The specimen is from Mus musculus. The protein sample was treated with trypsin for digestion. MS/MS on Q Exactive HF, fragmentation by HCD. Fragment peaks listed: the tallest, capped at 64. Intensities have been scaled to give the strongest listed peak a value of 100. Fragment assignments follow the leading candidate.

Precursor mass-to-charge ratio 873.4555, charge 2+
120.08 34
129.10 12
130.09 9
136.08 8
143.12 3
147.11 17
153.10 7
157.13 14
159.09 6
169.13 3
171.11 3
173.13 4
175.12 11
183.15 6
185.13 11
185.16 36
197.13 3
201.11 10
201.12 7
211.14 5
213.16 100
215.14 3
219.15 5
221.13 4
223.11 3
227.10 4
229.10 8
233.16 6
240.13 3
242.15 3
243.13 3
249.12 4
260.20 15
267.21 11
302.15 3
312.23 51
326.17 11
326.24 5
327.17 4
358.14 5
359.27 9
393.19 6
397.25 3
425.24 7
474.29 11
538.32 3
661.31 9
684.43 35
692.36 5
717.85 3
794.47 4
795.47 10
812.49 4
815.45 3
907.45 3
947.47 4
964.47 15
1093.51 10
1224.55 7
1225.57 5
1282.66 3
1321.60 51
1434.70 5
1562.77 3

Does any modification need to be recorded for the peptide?
No, there is none to report.

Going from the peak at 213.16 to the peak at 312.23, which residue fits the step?
Between the peaks lies a gap of 99.07, matching valine (V), for which the residue mass is 99.07.

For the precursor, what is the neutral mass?
The m/z less the proton mass (1.00728), all multiplied by 2, is 1744.896 Da.

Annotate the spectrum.
ion	m/z
y1	175.12
y3	393.19
y5	692.36
y7	907.45
y8	964.47
y9	1093.51
y10	1224.55
y11	1321.60
y11^2+	661.31
y12^2+	717.85
b2	213.16
b3	312.23
a2	185.16
internal-LS-CO	173.13
internal-LP-CO	183.15
internal-PM-CO	201.11
internal-LS	201.12
internal-LP	211.14
internal-PM	229.10
internal-LVL	326.24
internal-PME	358.14
imm(W)	159.09

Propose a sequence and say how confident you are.
VLVLPMEGSQWLSMR
Match probability: 99%